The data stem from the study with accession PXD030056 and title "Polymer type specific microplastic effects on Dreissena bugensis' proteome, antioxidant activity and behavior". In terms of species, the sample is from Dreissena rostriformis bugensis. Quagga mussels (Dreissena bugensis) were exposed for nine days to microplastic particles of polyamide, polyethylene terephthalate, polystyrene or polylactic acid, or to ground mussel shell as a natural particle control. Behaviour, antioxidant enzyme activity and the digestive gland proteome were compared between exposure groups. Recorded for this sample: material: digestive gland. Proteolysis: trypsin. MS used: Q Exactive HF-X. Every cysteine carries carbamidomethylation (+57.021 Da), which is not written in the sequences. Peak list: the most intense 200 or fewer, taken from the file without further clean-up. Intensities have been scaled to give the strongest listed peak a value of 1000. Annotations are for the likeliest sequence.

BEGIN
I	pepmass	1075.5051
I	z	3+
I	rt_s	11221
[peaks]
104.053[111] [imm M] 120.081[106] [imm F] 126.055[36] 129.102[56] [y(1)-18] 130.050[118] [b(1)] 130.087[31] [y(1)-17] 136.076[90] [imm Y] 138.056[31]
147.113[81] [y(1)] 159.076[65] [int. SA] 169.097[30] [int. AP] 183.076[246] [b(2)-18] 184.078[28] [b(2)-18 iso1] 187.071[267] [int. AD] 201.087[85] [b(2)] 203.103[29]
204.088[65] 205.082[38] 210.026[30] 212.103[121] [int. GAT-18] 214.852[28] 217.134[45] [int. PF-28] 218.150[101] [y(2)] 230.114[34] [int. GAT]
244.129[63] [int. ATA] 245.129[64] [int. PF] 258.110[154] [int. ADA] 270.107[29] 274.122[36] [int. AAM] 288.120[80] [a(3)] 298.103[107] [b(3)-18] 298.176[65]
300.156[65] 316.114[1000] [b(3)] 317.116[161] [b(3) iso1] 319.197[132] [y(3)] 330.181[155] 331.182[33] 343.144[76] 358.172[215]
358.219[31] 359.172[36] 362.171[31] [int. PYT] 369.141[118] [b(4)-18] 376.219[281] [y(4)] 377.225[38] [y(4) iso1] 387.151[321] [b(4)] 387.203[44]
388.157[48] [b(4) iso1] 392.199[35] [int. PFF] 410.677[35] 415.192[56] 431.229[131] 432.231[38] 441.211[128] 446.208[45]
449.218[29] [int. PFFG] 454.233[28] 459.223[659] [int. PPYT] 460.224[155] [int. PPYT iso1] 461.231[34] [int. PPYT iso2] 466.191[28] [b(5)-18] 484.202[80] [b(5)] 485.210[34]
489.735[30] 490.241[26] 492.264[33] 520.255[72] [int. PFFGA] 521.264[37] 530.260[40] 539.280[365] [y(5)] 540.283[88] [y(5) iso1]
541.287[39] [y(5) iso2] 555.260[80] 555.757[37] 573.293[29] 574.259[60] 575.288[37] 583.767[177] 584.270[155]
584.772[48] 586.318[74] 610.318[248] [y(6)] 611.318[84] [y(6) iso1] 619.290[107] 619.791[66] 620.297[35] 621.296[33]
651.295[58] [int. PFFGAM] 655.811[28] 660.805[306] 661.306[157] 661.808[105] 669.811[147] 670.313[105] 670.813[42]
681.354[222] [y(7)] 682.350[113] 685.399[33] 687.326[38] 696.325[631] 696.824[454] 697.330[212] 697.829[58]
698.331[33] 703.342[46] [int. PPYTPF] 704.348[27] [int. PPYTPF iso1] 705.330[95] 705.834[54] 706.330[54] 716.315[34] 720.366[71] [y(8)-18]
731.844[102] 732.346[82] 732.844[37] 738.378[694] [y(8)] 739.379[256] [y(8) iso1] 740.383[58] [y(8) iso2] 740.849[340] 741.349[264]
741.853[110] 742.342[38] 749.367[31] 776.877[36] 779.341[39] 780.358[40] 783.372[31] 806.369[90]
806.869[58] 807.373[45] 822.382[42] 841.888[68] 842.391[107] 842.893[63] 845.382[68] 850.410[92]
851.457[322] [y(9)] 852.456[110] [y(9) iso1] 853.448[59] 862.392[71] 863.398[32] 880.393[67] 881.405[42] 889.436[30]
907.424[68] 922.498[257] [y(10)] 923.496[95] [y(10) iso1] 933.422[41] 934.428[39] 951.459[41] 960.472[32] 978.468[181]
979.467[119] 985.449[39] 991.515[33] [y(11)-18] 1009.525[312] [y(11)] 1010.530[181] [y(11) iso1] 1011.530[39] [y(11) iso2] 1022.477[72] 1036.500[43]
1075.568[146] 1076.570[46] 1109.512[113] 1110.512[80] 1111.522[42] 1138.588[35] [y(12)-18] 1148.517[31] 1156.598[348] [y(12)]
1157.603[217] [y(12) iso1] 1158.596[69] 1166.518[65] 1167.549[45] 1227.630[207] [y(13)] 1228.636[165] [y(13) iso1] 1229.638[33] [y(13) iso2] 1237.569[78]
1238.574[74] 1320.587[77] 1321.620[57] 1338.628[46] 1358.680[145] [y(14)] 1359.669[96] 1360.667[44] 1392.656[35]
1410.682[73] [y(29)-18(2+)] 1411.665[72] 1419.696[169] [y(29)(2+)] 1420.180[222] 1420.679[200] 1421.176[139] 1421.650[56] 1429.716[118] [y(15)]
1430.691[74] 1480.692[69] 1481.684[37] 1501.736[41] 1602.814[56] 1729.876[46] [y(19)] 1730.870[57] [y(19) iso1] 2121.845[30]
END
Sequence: (ac)-SADAPPYTPFFGAMGATAAMAFSALGAAYGTAK (almost certain, 99%)
Formula: C147H214N34O44S2
Calculated mass: 3223.4995 Da
Mass error: -1.9 ppm
Cleavages seen: 21 of 32
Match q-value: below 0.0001
From protein: V-type proton ATPase proteolipid subunit (DPMN_191608, A0A9D4BG02)
Protein positions: 2-34
Precursor neutral mass: 3223.493 Da
Residues the ladder does not order: P6-M14, G15-A18